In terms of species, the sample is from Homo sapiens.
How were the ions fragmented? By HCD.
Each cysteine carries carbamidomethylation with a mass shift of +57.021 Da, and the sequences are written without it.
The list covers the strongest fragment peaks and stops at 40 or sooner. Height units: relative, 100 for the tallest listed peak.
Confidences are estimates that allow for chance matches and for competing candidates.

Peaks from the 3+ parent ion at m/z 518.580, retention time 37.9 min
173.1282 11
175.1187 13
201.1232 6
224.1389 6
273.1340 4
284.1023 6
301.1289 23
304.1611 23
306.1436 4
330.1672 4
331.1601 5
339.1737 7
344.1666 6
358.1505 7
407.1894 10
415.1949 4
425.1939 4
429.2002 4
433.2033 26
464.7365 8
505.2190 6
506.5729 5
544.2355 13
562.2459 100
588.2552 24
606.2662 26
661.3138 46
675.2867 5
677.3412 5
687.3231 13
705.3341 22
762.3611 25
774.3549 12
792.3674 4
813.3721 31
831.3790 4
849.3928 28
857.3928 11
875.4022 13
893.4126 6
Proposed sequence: YHGFTVSTVEEER
Estimated confidence: almost certain
Mods: none
Elemental formula: C68H100N18O24
Theoretical neutral mass: 1552.7158 Da
Explained intensity: 83%
Backbone bonds with an ion: 11 of 12
Residues the ladder does not order: Y1-H2
Fragment matches:
173.1282 11 TV-CO internal
175.1187 13 y1
201.1232 6 TV internal
224.1389 6 ?
273.1340 4 a2
284.1023 6 ?
301.1289 23 b2
304.1611 23 y2
306.1436 4 GFT internal
330.1672 4 TVE internal
331.1601 5 y5++
339.1737 7 ?
344.1666 6 b6-H2O++
358.1505 7 b3
407.1894 10 ?
415.1949 4 y3-H2O
425.1939 4 ?
429.2002 4 ?
433.2033 26 y3
464.7365 8 ?
505.2190 6 b4
506.5729 5 ?
544.2355 13 y4-H2O
562.2459 100 y4
588.2552 24 b5-H2O
606.2662 26 b5
661.3138 46 y5
675.2867 5 ?
677.3412 5 a6
687.3231 13 b6-H2O
705.3341 22 b6
762.3611 25 y6
774.3549 12 b7-H2O
792.3674 4 b7
813.3721 31 ?
831.3790 4 y7-H2O
849.3928 28 y7
857.3928 11 ?
875.4022 13 b8-H2O
893.4126 6 b8